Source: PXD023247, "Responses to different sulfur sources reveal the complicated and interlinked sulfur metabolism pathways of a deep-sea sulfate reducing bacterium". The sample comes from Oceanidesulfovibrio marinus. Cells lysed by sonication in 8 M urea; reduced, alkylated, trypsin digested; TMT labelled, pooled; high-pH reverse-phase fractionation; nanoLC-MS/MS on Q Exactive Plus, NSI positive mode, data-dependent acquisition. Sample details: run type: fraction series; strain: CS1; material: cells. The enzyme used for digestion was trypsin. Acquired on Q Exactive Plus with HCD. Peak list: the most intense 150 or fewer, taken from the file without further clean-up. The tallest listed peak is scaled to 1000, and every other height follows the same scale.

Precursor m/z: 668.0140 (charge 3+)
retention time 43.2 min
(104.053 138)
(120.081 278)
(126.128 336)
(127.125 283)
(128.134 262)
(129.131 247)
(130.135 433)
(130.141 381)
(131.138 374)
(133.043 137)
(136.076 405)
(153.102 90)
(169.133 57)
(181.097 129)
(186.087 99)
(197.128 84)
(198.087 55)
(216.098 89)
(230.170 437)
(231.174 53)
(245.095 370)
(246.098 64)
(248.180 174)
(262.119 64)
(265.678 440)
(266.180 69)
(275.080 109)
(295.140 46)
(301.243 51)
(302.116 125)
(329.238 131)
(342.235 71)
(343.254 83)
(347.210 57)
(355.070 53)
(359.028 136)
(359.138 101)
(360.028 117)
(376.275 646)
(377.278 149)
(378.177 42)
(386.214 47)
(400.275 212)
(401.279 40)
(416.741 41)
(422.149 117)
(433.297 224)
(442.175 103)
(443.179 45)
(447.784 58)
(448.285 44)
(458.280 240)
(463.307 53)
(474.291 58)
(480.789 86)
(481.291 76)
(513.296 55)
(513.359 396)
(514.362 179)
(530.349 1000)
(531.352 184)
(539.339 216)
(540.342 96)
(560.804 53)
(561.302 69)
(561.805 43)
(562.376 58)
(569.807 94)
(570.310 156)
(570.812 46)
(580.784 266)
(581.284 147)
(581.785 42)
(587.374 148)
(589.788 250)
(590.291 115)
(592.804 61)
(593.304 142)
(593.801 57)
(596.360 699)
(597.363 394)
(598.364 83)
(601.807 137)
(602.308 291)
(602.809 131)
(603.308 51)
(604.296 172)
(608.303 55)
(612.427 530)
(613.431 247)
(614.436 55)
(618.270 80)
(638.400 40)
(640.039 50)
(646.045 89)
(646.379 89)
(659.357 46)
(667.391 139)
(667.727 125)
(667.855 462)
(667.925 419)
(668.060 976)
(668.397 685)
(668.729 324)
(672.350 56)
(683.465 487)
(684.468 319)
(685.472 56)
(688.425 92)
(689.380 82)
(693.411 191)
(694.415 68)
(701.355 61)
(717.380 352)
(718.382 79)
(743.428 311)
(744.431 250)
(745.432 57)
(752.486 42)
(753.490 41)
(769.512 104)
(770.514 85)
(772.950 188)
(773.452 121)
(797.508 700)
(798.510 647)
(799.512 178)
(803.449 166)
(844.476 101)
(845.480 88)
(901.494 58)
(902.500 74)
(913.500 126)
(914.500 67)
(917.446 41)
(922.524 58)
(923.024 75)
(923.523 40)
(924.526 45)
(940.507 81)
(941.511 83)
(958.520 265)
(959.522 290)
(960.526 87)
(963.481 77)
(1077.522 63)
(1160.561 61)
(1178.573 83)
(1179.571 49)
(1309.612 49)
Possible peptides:
- (+229.16)-PFLTDC(+57.02)NTMYPGK(+229.16): high
Modified residues: a TMT 6/10/11-plex tag on the N-terminus, carbamidomethylation on C6 and a TMT 6/10/11-plex tag on K13; Molecular formula: C84[13C]8H142N18[15N]2O25S2; Calculated monoisotopic mass: 2001.0106 Da; Explained intensity: 30%; Backbone bonds with an ion: 11 of 12; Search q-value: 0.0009; From protein: 4Fe-4S ferredoxin (DQK91_18085, A0A6P1ZBW3); Species: Oceanidesulfovibrio marinus; Neutral mass: 2001.020 Da; Stretches of unproven order: P1-F2
Matched peaks: imm M 104.053; imm F 120.081; reporter 126.128; reporter 127.125; reporter 128.134; reporter 129.131; reporter 130.135; reporter 130.141; reporter 131.138; imm C(cam) 133.043; imm Y 136.076; tag ion 230.170; tag ion 13C 231.174; y3^2 265.678; y3^2 13C 266.180; y4^2 347.210; y1 376.275; y1 13C 377.278; y2 433.297; b2 474.291; y3 530.349; y3 13C 531.352; b3 587.374; b4 688.425; y4 693.411; y4 13C 694.415; b5 803.449; b6 963.481; b7 1077.522; b8-H2O 1160.561; b8 1178.573; b8 13C 1179.571; b9 1309.612